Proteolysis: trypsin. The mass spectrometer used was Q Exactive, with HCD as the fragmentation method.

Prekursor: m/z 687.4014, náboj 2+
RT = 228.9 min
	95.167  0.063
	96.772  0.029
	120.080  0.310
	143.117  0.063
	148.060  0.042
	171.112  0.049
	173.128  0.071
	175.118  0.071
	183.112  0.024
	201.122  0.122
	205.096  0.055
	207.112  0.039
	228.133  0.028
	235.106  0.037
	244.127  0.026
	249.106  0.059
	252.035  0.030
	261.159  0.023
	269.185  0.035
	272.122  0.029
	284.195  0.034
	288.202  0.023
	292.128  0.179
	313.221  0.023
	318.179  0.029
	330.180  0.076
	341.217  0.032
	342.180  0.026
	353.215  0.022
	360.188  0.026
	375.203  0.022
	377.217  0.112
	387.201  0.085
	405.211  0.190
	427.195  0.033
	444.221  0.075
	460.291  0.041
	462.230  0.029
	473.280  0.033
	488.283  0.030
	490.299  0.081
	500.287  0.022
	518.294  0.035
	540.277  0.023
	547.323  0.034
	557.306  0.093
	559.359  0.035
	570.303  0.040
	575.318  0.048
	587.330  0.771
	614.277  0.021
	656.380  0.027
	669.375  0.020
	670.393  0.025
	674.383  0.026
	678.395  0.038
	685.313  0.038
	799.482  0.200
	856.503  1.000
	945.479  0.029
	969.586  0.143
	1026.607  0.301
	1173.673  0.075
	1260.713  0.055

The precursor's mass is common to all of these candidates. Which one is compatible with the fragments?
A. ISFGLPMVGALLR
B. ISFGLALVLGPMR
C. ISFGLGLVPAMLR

The peptide is ISFGLGLVPAMLR (C). Matched b and y ions stand at 10 for A, 9 for B and 13 for C.

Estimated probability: 99%
Matched peaks: 175.118 = y_1; 288.202 = y_2; 587.330 = y_5; 799.482 = y_7; 856.503 = y_8; 969.586 = y_9; 1026.607 = y_10; 1173.673 = y_11; 1260.713 = y_12; 201.122 = b_2; 405.211 = b_4; 518.294 = b_5; 575.318 = b_6; 570.303 = y_5-17; 669.375 = y_6-17; 183.112 = b_2-18; 330.180 = b_3-18; 387.201 = b_4-18; 500.287 = b_5-18; 557.306 = b_6-18; 670.393 = b_7-18; 173.128 = a_2; 377.217 = a_4; 490.299 = a_5; 547.323 = a_6; 678.395 = parent-18^2+; 143.117 = int. GL-28; 171.112 = int. GL; 205.096 = int. FG; 207.112 = int. SF-28; 228.133 = int. GLG; 235.106 = int. SF; 284.195 = int. LGL; 292.128 = int. SFG; 318.179 = int. FGL; 341.217 = int. GLGL; 375.203 = int. FGLG; 120.080 = Imm-F